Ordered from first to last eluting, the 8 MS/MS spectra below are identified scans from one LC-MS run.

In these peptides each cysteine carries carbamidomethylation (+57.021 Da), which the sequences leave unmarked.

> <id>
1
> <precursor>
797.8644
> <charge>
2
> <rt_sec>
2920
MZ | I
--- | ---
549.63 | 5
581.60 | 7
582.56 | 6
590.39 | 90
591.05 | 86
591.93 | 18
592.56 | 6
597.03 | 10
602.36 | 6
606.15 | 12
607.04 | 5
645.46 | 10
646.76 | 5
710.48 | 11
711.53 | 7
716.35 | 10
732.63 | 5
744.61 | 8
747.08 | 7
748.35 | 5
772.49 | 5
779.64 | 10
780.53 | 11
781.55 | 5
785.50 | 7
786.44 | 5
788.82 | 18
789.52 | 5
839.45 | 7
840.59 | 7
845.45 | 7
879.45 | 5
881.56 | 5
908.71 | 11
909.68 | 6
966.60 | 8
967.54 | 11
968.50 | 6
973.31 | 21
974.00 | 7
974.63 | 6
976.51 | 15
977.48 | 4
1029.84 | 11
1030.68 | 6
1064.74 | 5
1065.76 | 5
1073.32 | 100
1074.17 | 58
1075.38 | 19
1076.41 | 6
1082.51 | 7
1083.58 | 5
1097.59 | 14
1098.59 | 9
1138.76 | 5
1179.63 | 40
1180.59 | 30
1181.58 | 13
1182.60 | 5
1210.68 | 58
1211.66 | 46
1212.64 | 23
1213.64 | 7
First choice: QFMIVMEDEEPAR 90%
Formula: C68H107N17O23S2
From protein: Flagellar associated protein (CHLRE_16g668150v5, A0A2K3CUF3)
Location: 286-298
Organism: Chlamydomonas reinhardtii
Measured neutral mass: 1593.714 Da
Order taken from the database: Q1-V5, D8-R13
Annotation:
- b5-NH3, 602.36
- y6, 716.35
- parent-H2O++, 788.82
- y7, 845.45
- b7, 879.45
- y8, 976.51

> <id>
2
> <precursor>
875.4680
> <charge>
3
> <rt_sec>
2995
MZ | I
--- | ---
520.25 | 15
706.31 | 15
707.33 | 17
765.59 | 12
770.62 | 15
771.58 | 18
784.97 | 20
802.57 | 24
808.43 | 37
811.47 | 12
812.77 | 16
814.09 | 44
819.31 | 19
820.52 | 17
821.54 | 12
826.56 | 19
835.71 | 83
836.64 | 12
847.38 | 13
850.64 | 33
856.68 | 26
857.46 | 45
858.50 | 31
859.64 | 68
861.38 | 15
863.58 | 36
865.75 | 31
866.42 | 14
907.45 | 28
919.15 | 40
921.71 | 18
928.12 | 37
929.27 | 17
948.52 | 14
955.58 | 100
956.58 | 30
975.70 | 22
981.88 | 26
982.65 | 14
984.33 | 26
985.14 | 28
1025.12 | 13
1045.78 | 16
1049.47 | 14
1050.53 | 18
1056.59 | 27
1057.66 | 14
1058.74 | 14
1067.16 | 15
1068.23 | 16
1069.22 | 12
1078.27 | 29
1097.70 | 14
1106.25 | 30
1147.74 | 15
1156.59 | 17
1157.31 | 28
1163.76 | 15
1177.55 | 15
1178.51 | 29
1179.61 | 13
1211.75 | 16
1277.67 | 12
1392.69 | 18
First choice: AIQTGWLHPSINLHTPEAGVDLVR 90%
Formula: C118H186N34O34
From protein: 3-oxoacyl-[acyl-carrier-protein] synthase (CHLRE_07g335300v5, A8JCK1)
Location: 401-424
Organism: Chlamydomonas reinhardtii
Measured neutral mass: 2623.382 Da
Order taken from the database: G5-L7, P9-H14, P16-E17, A18-R24
Annotation:
- b7, 770.62
- y21+++, 771.58
- b14++, 784.97
- y22+++, 814.09
- b15++, 835.71
- y16++, 859.64
- b8, 907.45
- y17++, 928.12
- b17++, 948.52
- y9, 955.58
- y9 isotope, 956.58
- y10, 1056.59
- y10 isotope, 1057.66
- y20++, 1106.25
- y21++, 1156.59
- y23++, 1277.67

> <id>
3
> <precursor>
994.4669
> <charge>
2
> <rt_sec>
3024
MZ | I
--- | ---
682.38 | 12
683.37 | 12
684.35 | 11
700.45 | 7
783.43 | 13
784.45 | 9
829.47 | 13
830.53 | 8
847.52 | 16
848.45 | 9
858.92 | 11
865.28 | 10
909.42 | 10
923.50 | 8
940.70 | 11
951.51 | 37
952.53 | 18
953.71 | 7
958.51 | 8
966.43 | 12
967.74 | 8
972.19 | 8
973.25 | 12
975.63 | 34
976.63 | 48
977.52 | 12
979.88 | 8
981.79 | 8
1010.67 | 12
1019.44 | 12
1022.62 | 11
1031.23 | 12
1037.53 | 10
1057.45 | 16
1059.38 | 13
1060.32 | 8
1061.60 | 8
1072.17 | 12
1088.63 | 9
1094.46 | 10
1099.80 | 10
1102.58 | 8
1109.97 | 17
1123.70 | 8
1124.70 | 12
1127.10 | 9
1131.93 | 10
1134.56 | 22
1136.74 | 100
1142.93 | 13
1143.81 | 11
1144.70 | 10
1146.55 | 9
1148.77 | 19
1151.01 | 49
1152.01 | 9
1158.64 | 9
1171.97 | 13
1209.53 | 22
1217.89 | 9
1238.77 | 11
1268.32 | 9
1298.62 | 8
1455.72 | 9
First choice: VATTCGCDTAPYQLVFGK 90%
Formula: C86H134N22O28S2
From protein: Pherophorin domain-containing protein (CHLRE_16g648451v5, A0A2K3CSR8)
Location: 1963-1980
Organism: Chlamydomonas reinhardtii
Measured neutral mass: 1986.919 Da
Order taken from the database: V1-A2, T4-C5, G6-C7, Y12-K18
Annotation:
- y15++, 858.92
- b8, 865.28
- y16++, 909.42
- y8, 951.51
- y8 isotope, 952.53
- b9, 966.43
- b10-H2O, 1019.44
- y9, 1022.62
- b10, 1037.53
- y10, 1123.70
- b11, 1134.56
- y11, 1238.77
- y13, 1455.72

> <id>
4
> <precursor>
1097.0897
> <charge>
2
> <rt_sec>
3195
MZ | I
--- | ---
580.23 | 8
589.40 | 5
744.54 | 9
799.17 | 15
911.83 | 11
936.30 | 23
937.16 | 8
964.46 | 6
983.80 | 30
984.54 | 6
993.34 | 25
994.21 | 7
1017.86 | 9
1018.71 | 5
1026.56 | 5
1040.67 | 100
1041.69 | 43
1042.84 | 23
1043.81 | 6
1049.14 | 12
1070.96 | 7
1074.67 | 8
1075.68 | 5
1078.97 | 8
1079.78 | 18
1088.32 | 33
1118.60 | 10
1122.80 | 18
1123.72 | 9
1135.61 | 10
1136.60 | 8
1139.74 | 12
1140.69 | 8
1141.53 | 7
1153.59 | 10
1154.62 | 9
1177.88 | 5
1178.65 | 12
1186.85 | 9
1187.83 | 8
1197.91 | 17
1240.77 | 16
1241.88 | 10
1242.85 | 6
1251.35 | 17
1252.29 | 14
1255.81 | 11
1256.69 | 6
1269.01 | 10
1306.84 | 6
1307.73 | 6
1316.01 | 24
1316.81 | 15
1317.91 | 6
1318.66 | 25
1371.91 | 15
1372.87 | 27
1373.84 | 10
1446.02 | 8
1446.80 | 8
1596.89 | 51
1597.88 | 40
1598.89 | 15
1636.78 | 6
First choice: QVGSGPAPQMTVPLQLEATLR 90%
Formula: C95H161N27O30S
From protein: MGS-like domain-containing protein (CHLRE_12g537581v5, A0A2K3D597)
Location: 191-211
Organism: Chlamydomonas reinhardtii
Measured neutral mass: 2192.165 Da
Order taken from the database: Q1-V2, G3-S4, G5-A7, P8-Q9, P13-L16, E17-R21
Annotation:
- b7-NH3, 580.23
- y5, 589.40
- y14++, 799.17
- y17++, 911.83
- y19++, 983.80
- a11, 1026.56
- y9, 1040.67
- y9 isotope, 1041.69
- parent-H2O++, 1088.32
- b12-H2O, 1135.61
- y10, 1139.74
- y10 isotope, 1140.69
- b12, 1153.59
- b12 isotope, 1154.62
- y11, 1240.77
- y11 isotope, 1241.88
- y12, 1371.91
- y14, 1596.89
- y14 isotope, 1597.88

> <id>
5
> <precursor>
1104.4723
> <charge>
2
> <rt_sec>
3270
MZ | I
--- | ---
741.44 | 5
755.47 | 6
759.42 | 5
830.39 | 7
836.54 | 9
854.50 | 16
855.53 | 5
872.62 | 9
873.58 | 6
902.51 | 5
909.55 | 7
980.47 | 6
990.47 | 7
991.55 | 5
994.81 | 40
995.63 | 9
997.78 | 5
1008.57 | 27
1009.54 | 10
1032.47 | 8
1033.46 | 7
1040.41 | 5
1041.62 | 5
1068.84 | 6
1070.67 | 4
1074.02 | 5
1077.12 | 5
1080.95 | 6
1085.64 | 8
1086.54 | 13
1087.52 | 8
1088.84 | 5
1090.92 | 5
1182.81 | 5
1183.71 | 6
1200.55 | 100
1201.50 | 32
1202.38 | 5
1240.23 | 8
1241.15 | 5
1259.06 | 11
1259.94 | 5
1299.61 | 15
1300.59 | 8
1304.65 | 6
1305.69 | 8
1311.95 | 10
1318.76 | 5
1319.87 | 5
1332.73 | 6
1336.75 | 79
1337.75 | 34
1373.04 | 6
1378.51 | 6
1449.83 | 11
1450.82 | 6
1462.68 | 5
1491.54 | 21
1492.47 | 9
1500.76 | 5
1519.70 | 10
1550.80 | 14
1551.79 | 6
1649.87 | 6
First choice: WLMEEGYVPSWCTACYR 90%
Formula: C99H138N24O28S3
From protein: Fe-hydrogenase assembly protein (HydG, Q6PSL4)
Location: 466-482
Organism: Chlamydomonas reinhardtii
Measured neutral mass: 2206.930 Da
Order taken from the database: W1-E5, P9-W11, C12-R17
Annotation:
- y6, 830.39
- b7, 909.55
- a8, 980.47
- b8-H2O, 990.47
- b8-H2O isotope, 991.55
- b8, 1008.57
- b8 isotope, 1009.54
- y8-NH3, 1086.54
- y9, 1200.55
- y9 isotope, 1201.50
- y10, 1299.61
- y10 isotope, 1300.59
- b11, 1378.51
- y11, 1462.68
- y12, 1519.70

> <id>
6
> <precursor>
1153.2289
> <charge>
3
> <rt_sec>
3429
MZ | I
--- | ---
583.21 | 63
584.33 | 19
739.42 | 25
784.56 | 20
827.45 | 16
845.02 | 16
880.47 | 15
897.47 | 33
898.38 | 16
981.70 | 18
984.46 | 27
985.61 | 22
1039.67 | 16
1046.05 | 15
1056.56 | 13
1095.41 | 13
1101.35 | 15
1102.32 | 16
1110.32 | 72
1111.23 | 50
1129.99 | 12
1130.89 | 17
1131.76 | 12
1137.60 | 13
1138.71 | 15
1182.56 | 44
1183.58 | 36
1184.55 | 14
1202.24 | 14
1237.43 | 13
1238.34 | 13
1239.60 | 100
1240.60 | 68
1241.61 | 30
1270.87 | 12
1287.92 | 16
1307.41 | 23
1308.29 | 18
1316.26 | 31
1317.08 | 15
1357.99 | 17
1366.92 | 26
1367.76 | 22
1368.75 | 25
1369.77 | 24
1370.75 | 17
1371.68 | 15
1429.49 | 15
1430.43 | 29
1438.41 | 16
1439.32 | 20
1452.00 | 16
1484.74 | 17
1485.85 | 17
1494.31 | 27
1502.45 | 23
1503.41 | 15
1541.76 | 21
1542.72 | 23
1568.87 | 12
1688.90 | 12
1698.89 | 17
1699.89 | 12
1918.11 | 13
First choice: AVNGITGLTGTAVNVQAMAFGNMGPTSGTGVCFTR 99%
Formula: C146H237N43O48S3
From protein: pyruvate, phosphate dikinase (CHLRE_17g734548v5, A0A2K3CR97)
Location: 307-341
Organism: Chlamydomonas reinhardtii
Measured neutral mass: 3456.665 Da
Order taken from the database: A1-I5, G7-L8, T11-A12, V13-V15, N22-M23, P25-T26, G28-T29, G30-V31, C32-R35
Annotation:
- y4, 583.21
- y4 isotope, 584.33
- y6, 739.42
- b17++, 784.56
- b9, 827.45
- y16++, 845.02
- y17++ or y8-NH3, 880.47
- y8, 897.47
- y8 isotope, 898.38
- y19++, 981.70
- y9, 984.46
- b12, 1056.56
- b23++, 1110.32
- b13-H2O, 1137.60
- b24++ or b13-NH3, 1138.71
- y11, 1182.56
- y11 isotope, 1183.58
- y24++ or b26++, 1237.43
- y12, 1239.60
- y12 isotope, 1240.60
- y25++, 1287.92
- y26++, 1316.26
- y27++, 1366.92
- b15, 1368.75
- b15 isotope, 1369.77
- b31++, 1438.41
- y29++, 1452.00
- y14, 1484.74
- y14 isotope, 1485.85
- y30++, 1502.45
- y15, 1541.76
- y15 isotope, 1542.72
- y16, 1688.90
- b18, 1698.89
- b18 isotope, 1699.89

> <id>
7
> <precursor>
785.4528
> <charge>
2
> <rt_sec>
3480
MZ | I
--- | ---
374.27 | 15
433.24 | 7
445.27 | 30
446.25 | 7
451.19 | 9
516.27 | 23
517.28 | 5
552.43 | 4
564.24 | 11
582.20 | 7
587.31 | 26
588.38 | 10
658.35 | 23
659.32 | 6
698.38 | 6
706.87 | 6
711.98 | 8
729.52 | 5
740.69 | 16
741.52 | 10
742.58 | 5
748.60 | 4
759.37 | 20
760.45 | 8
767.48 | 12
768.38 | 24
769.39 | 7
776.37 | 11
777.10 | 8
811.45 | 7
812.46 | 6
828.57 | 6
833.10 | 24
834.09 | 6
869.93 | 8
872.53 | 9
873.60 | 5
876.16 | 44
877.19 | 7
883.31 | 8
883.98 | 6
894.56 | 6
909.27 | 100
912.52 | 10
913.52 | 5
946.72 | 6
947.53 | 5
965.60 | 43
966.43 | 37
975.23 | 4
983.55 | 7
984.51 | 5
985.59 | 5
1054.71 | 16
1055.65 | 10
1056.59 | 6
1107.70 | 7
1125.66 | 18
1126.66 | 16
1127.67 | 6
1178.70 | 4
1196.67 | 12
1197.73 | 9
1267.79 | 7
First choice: TELVAALLTAAAAAQR 99%
Formula: C68H120N20O22
From protein: Histone deacetylase domain-containing protein (CHLRE_11g477800v5, A0A2K3D8H4)
Location: 152-167
Organism: Chlamydomonas reinhardtii
Measured neutral mass: 1568.891 Da
Order taken from the database: T1-V4, Q15-R16
Annotation:
- y3, 374.27
- y4, 445.27
- y4 isotope, 446.25
- y5, 516.27
- y5 isotope, 517.28
- y12++, 564.24
- y6, 587.31
- y6 isotope, 588.38
- y7, 658.35
- y7 isotope, 659.32
- b7, 698.38
- y8, 759.37
- y8 isotope, 760.45
- parent-H2O++, 776.37
- b8, 811.45
- y9, 872.53
- y9 isotope, 873.60
- b9-H2O, 894.56
- b9, 912.52
- b9 isotope, 913.52
- b10-H2O, 965.60
- b10, 983.55
- b10 isotope, 984.51
- y10, 985.59
- b11, 1054.71
- b11 isotope, 1055.65
- b12-H2O, 1107.70
- b12, 1125.66
- b12 isotope, 1126.66
- b13-H2O, 1178.70
- b13, 1196.67
- b13 isotope, 1197.73
- b14, 1267.79

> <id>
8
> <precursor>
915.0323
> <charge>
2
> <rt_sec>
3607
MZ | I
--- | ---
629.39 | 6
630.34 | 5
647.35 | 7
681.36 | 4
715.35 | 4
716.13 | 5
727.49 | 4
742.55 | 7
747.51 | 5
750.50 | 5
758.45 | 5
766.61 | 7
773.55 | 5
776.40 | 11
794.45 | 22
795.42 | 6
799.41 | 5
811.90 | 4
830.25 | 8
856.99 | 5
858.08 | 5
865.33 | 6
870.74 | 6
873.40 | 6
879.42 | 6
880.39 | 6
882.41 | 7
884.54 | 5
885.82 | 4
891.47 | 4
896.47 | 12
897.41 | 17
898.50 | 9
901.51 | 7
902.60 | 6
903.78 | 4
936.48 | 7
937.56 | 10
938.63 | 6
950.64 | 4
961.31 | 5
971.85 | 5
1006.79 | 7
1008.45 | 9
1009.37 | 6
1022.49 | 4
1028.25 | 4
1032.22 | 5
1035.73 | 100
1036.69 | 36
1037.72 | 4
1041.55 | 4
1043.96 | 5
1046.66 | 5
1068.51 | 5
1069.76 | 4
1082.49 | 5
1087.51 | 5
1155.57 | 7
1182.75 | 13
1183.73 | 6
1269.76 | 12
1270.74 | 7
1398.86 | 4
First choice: GILFESFPPVLQLQLK 99%
Formula: C89H141N19O22
From protein: ubiquitinyl hydrolase 1 (CHLRE_07g336200v5, A0A2K3DKA3)
Location: 367-382
Organism: Chlamydomonas reinhardtii
Measured neutral mass: 1828.050 Da
Order taken from the database: G1-F4, P9-V10, L11-K16
Annotation:
- b6, 647.35
- y6, 742.55
- b7-H2O, 776.40
- b7, 794.45
- b7 isotope, 795.42
- b8-H2O, 873.40
- b8, 891.47
- y9, 1035.73
- y9 isotope, 1036.69
- b10, 1087.51
- y10, 1182.75
- y10 isotope, 1183.73
- y11, 1269.76
- y11 isotope, 1270.74
- y12, 1398.86

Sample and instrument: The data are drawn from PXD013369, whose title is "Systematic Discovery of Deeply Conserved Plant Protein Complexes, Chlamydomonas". Source species: Chlamydomonas reinhardtii. Co-fractionation mass spectrometry (CF-MS) of Chlamydomonas reinhardtii native protein extracts, used to find conserved plant protein complexes. Whole-organism extract of strain UTEX 90 was separated by size exclusion and by ion exchange chromatography. An attempted nuclear extract of the cell-wall-less strain UTEX 2337 was separated by size exclusion. Each fraction was analysed by LC-MS/MS. Recorded for this sample: run type: fraction series; material: whole cells; fraction: 50. The peptides come from proteins digested with trypsin. Peptide fragmentation: CID. Fragment masses are of low resolution, good to about 0.5 m/z.